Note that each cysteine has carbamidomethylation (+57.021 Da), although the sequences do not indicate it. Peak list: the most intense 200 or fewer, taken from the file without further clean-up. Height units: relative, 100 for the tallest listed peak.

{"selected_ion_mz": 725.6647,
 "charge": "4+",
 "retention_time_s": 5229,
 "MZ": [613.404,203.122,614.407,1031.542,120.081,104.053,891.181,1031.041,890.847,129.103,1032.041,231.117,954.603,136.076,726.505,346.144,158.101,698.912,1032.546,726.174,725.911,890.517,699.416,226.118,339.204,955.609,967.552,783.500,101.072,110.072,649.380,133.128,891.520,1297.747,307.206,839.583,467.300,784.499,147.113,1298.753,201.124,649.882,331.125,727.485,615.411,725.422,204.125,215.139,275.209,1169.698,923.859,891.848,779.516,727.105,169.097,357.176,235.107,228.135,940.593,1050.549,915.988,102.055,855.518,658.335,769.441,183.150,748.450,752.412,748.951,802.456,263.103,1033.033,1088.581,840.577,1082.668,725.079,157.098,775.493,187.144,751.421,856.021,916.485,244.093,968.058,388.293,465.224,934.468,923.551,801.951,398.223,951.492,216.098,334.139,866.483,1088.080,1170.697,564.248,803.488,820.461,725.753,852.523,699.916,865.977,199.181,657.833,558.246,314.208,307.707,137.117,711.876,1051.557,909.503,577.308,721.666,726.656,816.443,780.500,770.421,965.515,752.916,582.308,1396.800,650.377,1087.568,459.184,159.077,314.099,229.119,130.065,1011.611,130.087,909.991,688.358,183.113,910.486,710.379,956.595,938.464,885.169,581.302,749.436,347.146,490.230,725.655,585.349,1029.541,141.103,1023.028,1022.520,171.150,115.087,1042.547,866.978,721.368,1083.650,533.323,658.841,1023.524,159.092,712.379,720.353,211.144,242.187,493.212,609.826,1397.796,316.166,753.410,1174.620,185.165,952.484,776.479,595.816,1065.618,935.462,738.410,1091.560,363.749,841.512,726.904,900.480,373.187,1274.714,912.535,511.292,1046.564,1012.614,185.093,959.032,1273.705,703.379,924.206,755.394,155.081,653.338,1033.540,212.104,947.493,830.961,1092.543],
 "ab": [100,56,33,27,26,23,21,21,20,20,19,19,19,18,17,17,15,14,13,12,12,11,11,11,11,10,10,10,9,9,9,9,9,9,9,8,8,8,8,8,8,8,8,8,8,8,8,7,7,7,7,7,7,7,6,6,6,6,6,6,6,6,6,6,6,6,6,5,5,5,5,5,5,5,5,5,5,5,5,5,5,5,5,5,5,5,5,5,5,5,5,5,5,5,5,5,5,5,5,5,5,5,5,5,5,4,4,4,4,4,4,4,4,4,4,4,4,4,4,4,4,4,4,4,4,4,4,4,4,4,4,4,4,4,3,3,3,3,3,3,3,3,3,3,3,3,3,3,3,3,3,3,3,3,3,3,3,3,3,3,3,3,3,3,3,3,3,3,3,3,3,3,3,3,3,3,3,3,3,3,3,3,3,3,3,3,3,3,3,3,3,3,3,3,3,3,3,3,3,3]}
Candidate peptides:
#1 MVDFAGVKDKVTLVVGASQDIIPQLKK (confidence 0.99)
Molecular formula: C131H223N33O38S
Monoisotopic mass: 2898.6253 Da
Precursor error: +1.5 ppm
Explained intensity: 62%
Bonds covered: 19 of 26
Measured neutral mass: 2898.630 Da
Order not fixed by the main ion series: G6-K10, T12-L13, G16-A17, P23-Q24
Annotated peaks:
101.072: immonium Q
104.053: immonium M
120.081: immonium F
129.103: y1-H2O
130.087: y1-NH3
147.113: y1
157.098: int(GV)
159.077: int(AS)
183.113: int(VT-H2O)
183.150: int(IP-CO)
187.144: int(TL-CO)
201.124: int(VT)
203.122: a2
204.125: a2 iso1
211.144: int(IP)
215.139: int(TL)
216.098: int(SQ)
226.118: int(PQ)
228.135: int(AGV)
229.119: int(DI)
231.117: b2
235.107: int(DF-CO)
242.187: int(LK)
244.093: int(QD)
263.103: int(DF)
275.209: y2
307.206: y5++
307.707: y5++ iso1
314.208: int(VTL)
331.125: int(SQD)
334.139: int(DFA)
339.204: int(IPQ)
346.144: b3
347.146: b3 iso1
357.176: int(QDI)
363.749: y6++
388.293: y3
467.300: int(PQLK)
493.212: b4
533.323: y9-NH3++
564.248: b5
585.349: y10++
595.816: b11++
613.404: y5
614.407: y5 iso1
615.411: y5 iso2
649.380: y12++
649.882: y12++ iso1
698.912: y13++
699.416: y13++ iso1
699.916: y13++ iso2
748.450: y14++
748.951: y14++ iso1
752.412: b14++
752.916: b14++ iso1
753.410: b14++ iso2
801.951: b15++
802.456: b15++ iso1
839.583: y7
855.518: y16++
856.021: y16++ iso1
865.977: b17++
866.483: b17++ iso1
866.978: b17++ iso2
890.517: y25+++
890.847: y25+++ iso1
891.181: y25+++ iso2
891.520: y25+++ iso3
900.480: b18-H2O++
909.503: b18++
923.551: y26+++
954.603: y8
955.609: y8 iso1
1022.520: b20-NH3++
1023.028: b20-NH3++ iso1
1023.524: b20-NH3++ iso2
1031.041: b20++
1031.542: b20++ iso1
1032.041: b20++ iso2
1032.546: b20++ iso3
1065.618: y9-NH3
1082.668: y9
1087.568: b21++
1091.560: b10
1169.698: y10
1170.697: y10 iso1
1297.747: y12
1298.753: y12 iso1
1396.800: y13
1397.796: y13 iso1

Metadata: The sample was taken from Homo sapiens. Conditions of this sample: extract: whole proteome; method: triplex SILAC (light/medium/heavy), basic reversed-phase fractionation, Q Exactive; silac mix: light DMSO, medium lenalidomide 1 uM, heavy lenalidomide 10 uM; fraction: 11. The peptides result from digestion with trypsin. Fragmentation technique: HCD.